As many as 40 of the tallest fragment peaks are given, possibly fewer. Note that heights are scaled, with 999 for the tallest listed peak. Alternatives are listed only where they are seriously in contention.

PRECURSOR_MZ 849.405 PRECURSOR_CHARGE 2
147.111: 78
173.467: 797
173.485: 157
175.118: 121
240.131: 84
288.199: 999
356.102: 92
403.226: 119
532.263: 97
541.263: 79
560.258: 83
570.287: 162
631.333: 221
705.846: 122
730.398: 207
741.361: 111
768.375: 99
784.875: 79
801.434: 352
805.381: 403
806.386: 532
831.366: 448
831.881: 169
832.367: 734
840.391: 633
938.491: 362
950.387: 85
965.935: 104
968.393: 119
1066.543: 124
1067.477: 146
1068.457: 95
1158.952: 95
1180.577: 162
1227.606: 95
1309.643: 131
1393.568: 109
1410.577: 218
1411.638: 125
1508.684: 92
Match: ESATENQHAVVEDLR
P(correct): 99%
Also possible: none
Mods: none | Molecular formula: C69H112N22O28 | Share of listed intensity explained: 50% | Backbone bonds with an ion: 14 of 14 | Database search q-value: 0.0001 | Residues whose order the peaks leave open: none
Peak assignments:
288.199	y2
840.391	precursor-H2O++
938.491	y8
801.434	y7
631.333	y5
1410.577	b13
730.398	y6
1180.577	y10
1067.477	b10
1309.643	y11
1066.543	y9
705.846	y12++
175.118	y1
403.226	y3
968.393	b9
741.361	y13++
1393.568	b13-NH3
532.263	y4
950.387	b9-H2O
784.875	y14++

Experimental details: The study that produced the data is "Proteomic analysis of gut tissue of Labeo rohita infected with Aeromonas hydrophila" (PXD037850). Origin (species): Labeo rohita. The sample: material: intestine tissue; treatment: vehicle (PBS injection); time: 48 hours post infection. The proteins had been digested by trypsin. How were the spectra acquired? On Orbitrap Fusion, using HCD.